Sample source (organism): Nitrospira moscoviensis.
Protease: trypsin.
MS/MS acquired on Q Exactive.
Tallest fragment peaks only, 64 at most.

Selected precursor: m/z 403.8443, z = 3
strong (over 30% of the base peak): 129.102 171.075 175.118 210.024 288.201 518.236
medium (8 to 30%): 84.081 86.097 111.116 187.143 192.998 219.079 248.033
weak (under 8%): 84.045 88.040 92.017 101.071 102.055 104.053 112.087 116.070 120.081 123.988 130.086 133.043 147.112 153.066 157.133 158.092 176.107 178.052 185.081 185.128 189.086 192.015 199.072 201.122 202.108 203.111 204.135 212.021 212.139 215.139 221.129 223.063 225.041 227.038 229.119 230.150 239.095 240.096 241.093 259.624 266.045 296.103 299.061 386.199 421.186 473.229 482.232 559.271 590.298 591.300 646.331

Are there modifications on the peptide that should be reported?
No, none.

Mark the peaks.
175.118: y1 +R; 421.186: y3 +MD; 518.236: y4 +P; 259.624: y4++; 646.331: y5 +K; 482.232: y8++ +EST; 158.092: y1-NH3; 473.229: y8-H2O++; 88.040: a1; 219.079: a2; 84.045: imm(E-H2O); 84.081: imm(K-NH3); 102.055: imm(E); 104.053: imm(M); 112.087: imm(R-NH3)

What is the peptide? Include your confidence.
DMESTKPMDR
P(correct): 0.99

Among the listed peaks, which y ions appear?
y1, y3, y4, y5 and y8.

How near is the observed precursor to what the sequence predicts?
The calculated m/z comes out at 403.8461, for an error of -4.5 ppm.

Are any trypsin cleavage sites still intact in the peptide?
None.

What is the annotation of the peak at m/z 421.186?
Ion y3 is the peak at m/z 421.186: the last 3 residues (MDR), charge 1+.